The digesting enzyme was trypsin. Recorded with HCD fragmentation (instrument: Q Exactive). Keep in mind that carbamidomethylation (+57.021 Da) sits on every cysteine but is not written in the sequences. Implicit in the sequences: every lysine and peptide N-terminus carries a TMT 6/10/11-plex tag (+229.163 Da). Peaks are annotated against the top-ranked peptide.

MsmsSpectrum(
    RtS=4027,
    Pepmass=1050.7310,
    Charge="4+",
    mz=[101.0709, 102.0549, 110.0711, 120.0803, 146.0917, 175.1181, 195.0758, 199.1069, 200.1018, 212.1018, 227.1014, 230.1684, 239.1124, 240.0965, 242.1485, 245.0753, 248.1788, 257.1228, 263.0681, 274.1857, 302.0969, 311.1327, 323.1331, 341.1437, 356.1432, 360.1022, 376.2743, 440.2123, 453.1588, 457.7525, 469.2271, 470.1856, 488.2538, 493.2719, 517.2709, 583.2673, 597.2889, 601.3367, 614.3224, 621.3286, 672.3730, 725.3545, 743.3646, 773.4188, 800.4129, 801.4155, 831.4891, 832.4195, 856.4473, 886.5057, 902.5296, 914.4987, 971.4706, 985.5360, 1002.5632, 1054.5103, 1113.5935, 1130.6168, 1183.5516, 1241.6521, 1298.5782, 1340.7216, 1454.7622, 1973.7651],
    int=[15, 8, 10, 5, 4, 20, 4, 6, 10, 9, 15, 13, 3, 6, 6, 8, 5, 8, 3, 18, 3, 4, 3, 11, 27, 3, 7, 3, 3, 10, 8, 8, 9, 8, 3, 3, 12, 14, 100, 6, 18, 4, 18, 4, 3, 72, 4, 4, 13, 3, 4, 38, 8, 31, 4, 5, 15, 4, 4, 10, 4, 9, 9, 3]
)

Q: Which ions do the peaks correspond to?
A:
m/z 175.12: y1
m/z 274.19: y2
m/z 517.27: y4
m/z 614.32: y5
m/z 743.36: y6
m/z 856.45: y7
m/z 971.47: y8
m/z 488.25: b2
m/z 601.34: b3
m/z 672.37: b4
m/z 801.42: b5
m/z 914.50: b6
m/z 985.54: b7
m/z 1113.59: b8
m/z 1241.65: b9
m/z 1340.72: b10
m/z 1454.76: b11
m/z 725.35: y6-H2O
m/z 1054.51: y9-CH4SO
m/z 1183.55: y10-CH4SO
m/z 1298.58: y11-CH4SO
m/z 773.42: a5
m/z 886.51: a6
m/z 199.11: internal PE-CO
m/z 200.10: internal AQ
m/z 212.10: internal NP
m/z 227.10: internal PE
m/z 242.15: internal IQ
m/z 245.08: internal ED
m/z 257.12: internal QQ
m/z 263.07: internal M[Oxidation]D
m/z 302.10: internal GED
m/z 323.13: internal NPE-H2O
m/z 341.14: internal NPE
m/z 356.14: internal PEE
m/z 360.10: internal DED
m/z 440.21: internal VNPE
m/z 469.23: internal PEEI
m/z 470.19: internal NPEE
m/z 597.29: internal PEEIQ
m/z 101.07: immonium Q
m/z 102.05: immonium E
m/z 230.17: cleaved tag

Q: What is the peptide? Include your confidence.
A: EELAELAQQVNPEEIQLGEDEDEDEM[Oxidation]DLEPNEVR
Match confidence: high

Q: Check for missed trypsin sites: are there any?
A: There are none.